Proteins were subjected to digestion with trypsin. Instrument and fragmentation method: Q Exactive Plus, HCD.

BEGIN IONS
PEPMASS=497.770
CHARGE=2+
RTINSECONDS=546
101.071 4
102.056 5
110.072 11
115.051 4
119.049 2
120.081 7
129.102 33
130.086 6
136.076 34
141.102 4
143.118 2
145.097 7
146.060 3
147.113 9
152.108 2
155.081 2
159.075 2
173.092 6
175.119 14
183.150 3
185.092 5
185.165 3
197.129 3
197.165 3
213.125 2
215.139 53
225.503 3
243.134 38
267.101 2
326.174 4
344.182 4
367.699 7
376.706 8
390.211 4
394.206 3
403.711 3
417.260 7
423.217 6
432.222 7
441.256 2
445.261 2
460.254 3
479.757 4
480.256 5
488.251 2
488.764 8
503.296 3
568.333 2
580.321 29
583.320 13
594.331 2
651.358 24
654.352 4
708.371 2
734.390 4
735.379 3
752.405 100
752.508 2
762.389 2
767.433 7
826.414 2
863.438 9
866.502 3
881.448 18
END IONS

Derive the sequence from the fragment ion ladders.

Precursor: m/z 497.770; charge: 2+; neutral mass: 993.525 Da.

The y series goes from the C-terminus, and its starting value is water plus a proton (19.018):
y1 175.119: +156.101 = R
y(n) 417.260: +242.141 = a gap (could be E + L/I, or K + N, in either order)
y(n) 580.321: +163.061 = Y
y(n) 651.358: +71.037 = A
y(n) 752.405: +101.047 = T
y(n) 881.448: +129.043 = E
Taking the last y ion from MH+ leaves 113.08 = L/I

The b series goes from the N-terminus, and its starting value is a proton (1.007):
b2 243.134: +242.127 = a gap (could be E + L/I, or K + N, in either order)
b3 344.182: +101.048 = T

Sequence with mass gaps: LETAY[gap 242.141]R. Any L could be I.

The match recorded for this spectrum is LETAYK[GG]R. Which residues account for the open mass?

242.141 = K[GG] (calculated 242.138)
Whole peptide: calculated 993.524 Da, measured 993.525.

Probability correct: 99%
Fragment assignments:
175.12: y1
417.26: y2
580.32: y3
651.36: y4
752.41: y5
376.71: y5(2+)
881.45: y6
243.13: b2
344.18: b3
734.39: y5-18
735.38: y5-17
367.70: y5-18(2+)
863.44: y6-18
432.22: y6-18(2+)
326.17: b3-18
215.14: a2
488.76: parent-18(2+)
145.10: internal TA-28
155.08: internal TA-18
173.09: internal TA
102.06: immonium E
136.08: immonium Y